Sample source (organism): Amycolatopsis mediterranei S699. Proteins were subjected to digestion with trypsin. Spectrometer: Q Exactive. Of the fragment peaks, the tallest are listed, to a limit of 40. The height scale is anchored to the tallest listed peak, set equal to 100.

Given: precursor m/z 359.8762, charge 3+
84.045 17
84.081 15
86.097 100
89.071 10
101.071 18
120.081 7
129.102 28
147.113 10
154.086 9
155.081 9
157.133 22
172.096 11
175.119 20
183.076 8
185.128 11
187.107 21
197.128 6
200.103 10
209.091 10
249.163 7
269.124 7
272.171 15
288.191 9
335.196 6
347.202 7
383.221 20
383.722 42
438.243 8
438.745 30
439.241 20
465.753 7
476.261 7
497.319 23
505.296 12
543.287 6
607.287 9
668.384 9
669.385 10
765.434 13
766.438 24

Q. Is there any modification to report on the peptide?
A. No modification to report.

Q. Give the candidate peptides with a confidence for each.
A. LAQPGNPKPR - 99%

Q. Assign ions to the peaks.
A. y1 at 175.119 | y2 at 272.171 | y4 at 497.319 | y4²⁺ at 249.163 | y6 at 668.384 | y7 at 765.434 | y7²⁺ at 383.221 | b2 at 185.128 | a2 at 157.133 | int(PG) at 155.081 | int(AQ) at 200.103 | int(PGN) at 269.124 | imm Q-NH3 at 84.045 | imm K-NH3 at 84.081 | imm L/I at 86.097 | imm Q at 101.071

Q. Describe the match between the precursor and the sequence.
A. Compared with the calculated m/z (359.8770), the error amounts to -2.1 ppm.

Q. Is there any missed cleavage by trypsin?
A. Zero.

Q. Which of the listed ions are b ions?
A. b2.